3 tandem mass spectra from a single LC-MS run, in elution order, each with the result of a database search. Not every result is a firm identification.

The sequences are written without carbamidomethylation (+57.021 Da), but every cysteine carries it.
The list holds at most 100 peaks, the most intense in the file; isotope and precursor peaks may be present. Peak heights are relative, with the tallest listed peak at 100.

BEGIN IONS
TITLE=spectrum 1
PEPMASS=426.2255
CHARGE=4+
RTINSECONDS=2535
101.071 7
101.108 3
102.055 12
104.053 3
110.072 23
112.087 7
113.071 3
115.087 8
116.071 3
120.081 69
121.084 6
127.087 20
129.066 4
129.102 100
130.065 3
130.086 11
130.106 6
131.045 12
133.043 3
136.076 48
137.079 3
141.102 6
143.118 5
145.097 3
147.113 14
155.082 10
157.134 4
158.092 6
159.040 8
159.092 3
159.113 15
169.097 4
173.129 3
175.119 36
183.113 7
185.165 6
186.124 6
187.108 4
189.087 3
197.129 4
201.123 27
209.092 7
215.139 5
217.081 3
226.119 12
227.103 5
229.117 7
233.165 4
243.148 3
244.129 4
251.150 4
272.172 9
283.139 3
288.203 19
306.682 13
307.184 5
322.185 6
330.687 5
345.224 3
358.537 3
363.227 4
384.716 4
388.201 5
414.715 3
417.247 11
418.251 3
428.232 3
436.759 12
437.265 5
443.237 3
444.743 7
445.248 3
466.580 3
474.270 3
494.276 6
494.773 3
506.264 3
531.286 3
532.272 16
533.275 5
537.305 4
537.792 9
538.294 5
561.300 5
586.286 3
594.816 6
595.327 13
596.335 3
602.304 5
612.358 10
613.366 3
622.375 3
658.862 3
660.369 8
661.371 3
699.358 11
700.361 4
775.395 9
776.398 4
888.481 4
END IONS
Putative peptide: [+43.0058]-DLNKDGKLDKDEIR (0.99)
Mods: carbamylation on the N-terminus
Matched intensity: 24%
Organism: Homo sapiens
Assigned peaks:
ion	m/z
K immonium	101.108
E immonium	102.055
R-NH3 immonium	112.087
a1	131.045
y1-NH3	158.092
b1	159.040
y1	175.119
a2	244.129
y2	288.203
y5++	330.687
y9+++	358.537
y6++	388.201
y3	417.247
y3 isotope	418.251
y7++	444.743
y7++ isotope	445.248
y4	532.272
y4 isotope	533.275
y9++	537.305
y10++	594.816
y11++	658.862
y5	660.369
y5 isotope	661.371
y6	775.395
y6 isotope	776.398
y7	888.481

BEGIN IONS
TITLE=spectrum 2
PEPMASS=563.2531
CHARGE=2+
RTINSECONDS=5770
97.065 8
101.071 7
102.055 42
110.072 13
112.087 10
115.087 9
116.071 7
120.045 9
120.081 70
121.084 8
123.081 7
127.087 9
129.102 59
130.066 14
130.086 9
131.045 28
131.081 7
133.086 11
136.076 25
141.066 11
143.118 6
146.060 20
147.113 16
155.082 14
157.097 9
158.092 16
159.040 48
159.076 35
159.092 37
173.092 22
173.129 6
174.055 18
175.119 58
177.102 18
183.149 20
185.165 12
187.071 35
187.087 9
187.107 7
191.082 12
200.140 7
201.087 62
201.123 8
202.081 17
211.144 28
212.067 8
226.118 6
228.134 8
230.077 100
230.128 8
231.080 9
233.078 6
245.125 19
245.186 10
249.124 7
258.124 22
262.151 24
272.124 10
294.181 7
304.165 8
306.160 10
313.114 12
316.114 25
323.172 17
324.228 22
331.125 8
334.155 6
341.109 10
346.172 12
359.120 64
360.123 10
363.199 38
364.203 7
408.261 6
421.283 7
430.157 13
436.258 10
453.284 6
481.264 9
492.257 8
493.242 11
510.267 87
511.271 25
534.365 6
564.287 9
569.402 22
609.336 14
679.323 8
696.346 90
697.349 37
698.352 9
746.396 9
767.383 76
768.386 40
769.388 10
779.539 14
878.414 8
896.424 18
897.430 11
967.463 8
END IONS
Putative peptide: [+43.0058]-DAEAWFTSR (0.99)
Mods: carbamylation on the N-terminus
Matched intensity: 63%
Organism: Homo sapiens
Assigned peaks:
ion	m/z
E immonium	102.055
R-NH3 immonium	112.087
F immonium	120.081
F immonium isotope	121.084
a1	131.045
y1-NH3	158.092
b1	159.040
W immonium	159.092
AE-CO internal	173.092
y1	175.119
AE internal	201.087
a2	202.081
b2-H2O	212.067
b2	230.077
AW-CO internal	230.128
b2 isotope	231.080
y2-NH3	245.125
FT internal	249.124
AW internal	258.124
y2	262.151
AEA internal	272.124
WF-CO internal	306.160
a3	331.125
WF internal	334.155
b3-H2O	341.109
y3-NH3	346.172
b3	359.120
b3 isotope	360.123
y3	363.199
y3 isotope	364.203
b4	430.157
y4-H2O	492.257
y4-NH3	493.242
y4	510.267
y4 isotope	511.271
y5-NH3	679.323
y5	696.346
y5 isotope	697.349
y5 2nd isotope	698.352
y6	767.383
y6 isotope	768.386
y6 2nd isotope	769.388
y7-H2O	878.414
y7	896.424
y7 isotope	897.430
y8	967.463

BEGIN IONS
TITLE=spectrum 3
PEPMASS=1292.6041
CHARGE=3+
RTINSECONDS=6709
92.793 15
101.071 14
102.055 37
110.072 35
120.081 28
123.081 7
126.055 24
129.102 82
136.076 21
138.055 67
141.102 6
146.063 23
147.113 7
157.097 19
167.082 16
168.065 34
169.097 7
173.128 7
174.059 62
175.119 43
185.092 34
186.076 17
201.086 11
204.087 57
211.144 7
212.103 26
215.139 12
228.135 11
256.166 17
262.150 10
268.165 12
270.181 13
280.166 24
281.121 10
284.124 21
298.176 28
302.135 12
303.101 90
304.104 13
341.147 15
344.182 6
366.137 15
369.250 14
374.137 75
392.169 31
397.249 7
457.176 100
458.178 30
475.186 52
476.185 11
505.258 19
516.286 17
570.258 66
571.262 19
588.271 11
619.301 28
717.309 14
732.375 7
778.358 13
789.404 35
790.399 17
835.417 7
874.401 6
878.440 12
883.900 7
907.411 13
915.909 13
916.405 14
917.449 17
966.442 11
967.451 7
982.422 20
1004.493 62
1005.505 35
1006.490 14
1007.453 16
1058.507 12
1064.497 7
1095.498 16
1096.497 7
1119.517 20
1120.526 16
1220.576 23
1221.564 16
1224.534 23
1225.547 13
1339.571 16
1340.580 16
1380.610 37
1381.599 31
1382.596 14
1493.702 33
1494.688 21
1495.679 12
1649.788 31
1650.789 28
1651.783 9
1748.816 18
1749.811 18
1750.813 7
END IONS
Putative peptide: [+43.0058]-MEATLEQHLEDTM[+15.9949]KNPSIVGVLCTDSQGLNLGCR (0.80); [+43.0058]-M[+15.9949]EATLEQHLEDTMKNPSIVGVLCTDSQGLNLGCR (0.10)
These differ only in where the modification sits.
Organism: Homo sapiens
Assigned peaks, assuming the first:
ion	m/z
Q immonium	101.071
E immonium	102.055
H immonium	110.072
y1	175.119
VGV internal	256.166
IVG internal	270.181
PSI-H2O internal	280.166
EAT-H2O internal	284.124
PSI internal	298.176
EAT internal	302.135
TLE internal	344.182
IVGV internal	369.250
y3	392.169
PSIV internal	397.249
y4	505.258
y5	619.301
y6	732.375
y7	789.404
b15-NH3++	907.411
b15++	915.909
b15++ isotope	916.405
y8	917.449
y9	1004.493
y9 isotope	1005.505
b18++	1064.497
y10	1119.517
y10 isotope	1120.526
y11	1220.576
b11	1340.580
y12	1380.610
y13	1493.702
y15	1649.788
y15 isotope	1650.789
y15 2nd isotope	1651.783
y16	1748.816
y16 isotope	1749.811
y16 2nd isotope	1750.813

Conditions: Taxon: Homo sapiens. Proteolysis was carried out with trypsin. Tandem mass spectra were obtained by HCD.